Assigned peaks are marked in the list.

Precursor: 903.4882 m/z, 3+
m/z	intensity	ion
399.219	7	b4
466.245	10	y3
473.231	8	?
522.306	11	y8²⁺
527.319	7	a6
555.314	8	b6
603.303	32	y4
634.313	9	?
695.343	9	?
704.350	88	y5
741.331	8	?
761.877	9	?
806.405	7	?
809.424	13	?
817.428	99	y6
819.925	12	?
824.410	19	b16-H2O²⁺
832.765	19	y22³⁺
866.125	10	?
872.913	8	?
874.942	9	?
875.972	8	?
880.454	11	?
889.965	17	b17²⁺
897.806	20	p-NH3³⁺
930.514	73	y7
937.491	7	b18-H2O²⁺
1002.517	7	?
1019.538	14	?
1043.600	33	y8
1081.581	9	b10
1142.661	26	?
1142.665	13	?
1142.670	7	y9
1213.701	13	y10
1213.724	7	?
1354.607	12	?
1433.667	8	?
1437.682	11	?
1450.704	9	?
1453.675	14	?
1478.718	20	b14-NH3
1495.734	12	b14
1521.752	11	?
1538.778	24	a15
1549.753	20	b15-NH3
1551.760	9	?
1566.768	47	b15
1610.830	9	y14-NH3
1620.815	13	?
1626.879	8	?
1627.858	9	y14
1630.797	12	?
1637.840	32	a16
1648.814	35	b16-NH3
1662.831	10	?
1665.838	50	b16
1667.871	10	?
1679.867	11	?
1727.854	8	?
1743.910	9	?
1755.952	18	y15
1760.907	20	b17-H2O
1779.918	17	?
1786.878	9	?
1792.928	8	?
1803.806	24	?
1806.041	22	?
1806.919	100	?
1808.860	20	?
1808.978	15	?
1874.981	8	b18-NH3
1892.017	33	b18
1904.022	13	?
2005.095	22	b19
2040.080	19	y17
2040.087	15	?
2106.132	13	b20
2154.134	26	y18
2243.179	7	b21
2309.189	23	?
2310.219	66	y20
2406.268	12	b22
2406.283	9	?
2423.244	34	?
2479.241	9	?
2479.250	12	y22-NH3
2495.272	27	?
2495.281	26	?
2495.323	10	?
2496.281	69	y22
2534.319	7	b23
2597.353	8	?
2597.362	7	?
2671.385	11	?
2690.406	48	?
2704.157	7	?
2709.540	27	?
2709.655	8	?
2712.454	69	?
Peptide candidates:
1. IVADGVNHFKNEGNAVLLITHYQR	firm
Precursor error: +8.6 ppm; Bonds covered: 16 of 23; From protein: Fe-S cluster assembly ATPase SufC (sufC, A0A3M7TCE6); Residues: 184-207; Measured neutral mass: 2707.443 Da; Residues whose order the peaks leave open: I1-V2, A3-D4, G5-V6, H8-F9, N11-N14

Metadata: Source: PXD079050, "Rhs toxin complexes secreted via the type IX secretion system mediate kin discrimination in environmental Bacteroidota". Biological source: Chryseobacterium nematophagum. The sample: material: culture supernatant (secreted proteins); time: overnight culture; extract: TCA precipitation. Proteins were cut into peptides with trypsin. Spectrometer: timsTOF HT.